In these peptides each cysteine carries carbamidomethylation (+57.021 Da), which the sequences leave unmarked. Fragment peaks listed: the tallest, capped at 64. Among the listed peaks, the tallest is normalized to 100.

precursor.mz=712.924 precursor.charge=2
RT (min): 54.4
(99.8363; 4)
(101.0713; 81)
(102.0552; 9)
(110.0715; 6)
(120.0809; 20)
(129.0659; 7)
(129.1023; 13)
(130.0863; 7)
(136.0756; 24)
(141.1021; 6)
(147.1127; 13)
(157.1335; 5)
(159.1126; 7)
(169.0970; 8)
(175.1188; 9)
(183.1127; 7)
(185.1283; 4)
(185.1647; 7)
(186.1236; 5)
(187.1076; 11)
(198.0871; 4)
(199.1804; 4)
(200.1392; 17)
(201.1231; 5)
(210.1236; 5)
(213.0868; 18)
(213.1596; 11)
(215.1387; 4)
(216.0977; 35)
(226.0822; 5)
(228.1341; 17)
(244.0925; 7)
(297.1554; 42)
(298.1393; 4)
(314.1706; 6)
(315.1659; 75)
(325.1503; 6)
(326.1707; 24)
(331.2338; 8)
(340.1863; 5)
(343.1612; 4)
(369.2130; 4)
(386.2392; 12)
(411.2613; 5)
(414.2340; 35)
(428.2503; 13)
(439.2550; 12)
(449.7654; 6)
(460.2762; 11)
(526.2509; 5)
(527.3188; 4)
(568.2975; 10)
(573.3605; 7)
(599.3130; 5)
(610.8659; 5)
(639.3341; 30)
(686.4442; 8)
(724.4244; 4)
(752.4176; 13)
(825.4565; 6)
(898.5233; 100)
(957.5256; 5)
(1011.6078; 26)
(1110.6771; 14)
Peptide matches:
1. VSQVIPDIIEAIK [secure]
Elemental formula: C65H113N15O20; Calculated mass: 1423.8286 Da; Explained intensity: 80%; Bond coverage: 9 of 12; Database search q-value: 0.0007; Observed mass: 1423.833 Da
Fragment matches: 101.0713 imm Q, 102.0552 imm E, 129.1023 y1-H2O+, 130.0863 y1-NH3+, 147.1127 y1+, 157.1335 internal-AI-CO, 159.1126 a2+, 169.0970 b2-H2O+, 185.1283 internal-AI, 185.1647 internal-VI-CO, 187.1076 b2+, 198.0871 internal-SQ-H2O, 200.1392 internal-QV-CO, 213.0868 internal-PD, 213.1596 internal-VI, 216.0977 internal-SQ, 228.1341 internal-QV, 297.1554 b3-H2O+, 298.1393 b3-NH3+, 314.1706 internal-IEA, 315.1659 b3+, 326.1707 internal-IPD, 331.2338 y3+, 386.2392 a4+, 414.2340 b4+, 428.2503 internal-SQVI, 439.2550 internal-IPDI, 449.7654 y8++, 460.2762 y4+, 527.3188 b5+, 568.2975 internal-PDIIE, 573.3605 y5+, 610.8659 y11-H2O++, 639.3341 internal-PDIIEA, 686.4442 y6+, 898.5233 y8+, 1011.6078 y9+, 1110.6771 y10+

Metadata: Digestion enzyme: trypsin. Spectra were recorded on Q Exactive using HCD fragmentation.